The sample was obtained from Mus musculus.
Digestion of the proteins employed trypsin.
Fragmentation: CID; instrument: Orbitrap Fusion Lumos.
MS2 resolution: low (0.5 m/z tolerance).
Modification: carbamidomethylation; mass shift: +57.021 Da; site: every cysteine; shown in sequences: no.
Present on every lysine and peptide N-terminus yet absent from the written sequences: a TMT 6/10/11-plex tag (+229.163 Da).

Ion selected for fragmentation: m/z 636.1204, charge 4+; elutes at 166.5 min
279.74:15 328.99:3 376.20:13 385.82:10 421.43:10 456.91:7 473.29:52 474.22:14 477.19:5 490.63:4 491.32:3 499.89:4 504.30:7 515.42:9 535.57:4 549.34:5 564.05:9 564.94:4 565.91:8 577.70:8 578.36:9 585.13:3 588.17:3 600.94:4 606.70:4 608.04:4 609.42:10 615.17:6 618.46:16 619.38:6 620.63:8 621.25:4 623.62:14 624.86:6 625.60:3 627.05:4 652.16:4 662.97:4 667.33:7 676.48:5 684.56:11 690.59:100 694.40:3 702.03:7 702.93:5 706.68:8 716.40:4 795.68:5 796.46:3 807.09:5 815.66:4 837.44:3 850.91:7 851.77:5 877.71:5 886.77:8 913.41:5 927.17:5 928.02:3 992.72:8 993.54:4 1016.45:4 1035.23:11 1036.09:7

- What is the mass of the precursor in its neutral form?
  (m/z − 1.00728) × 4 = 2540.452 Da.

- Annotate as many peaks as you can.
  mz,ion
279.74,b3++
376.20,y1
385.82,b5++
421.43,b6++
473.29,y2
474.22,y2 13C
515.42,b12+++
588.17,y3
609.42,b9++
618.46,b15+++
662.97,y10++
690.59,b17+++
706.68,y11++
850.91,y13++
927.17,b15++
992.72,y16++
1035.23,b17++

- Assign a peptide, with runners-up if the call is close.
  RGDVLAAW[Dioxidation]SGIRPLVTDPK - very likely

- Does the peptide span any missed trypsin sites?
  1, on the C-terminal side of R1.

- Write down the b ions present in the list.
  b3, b5, b6, b9, b12, b15 and b17.

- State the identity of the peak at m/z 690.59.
  m/z 690.59 represents b17+++, namely the first 17 residues (RGDVLAAWSGIRPLVTD), charge 3+.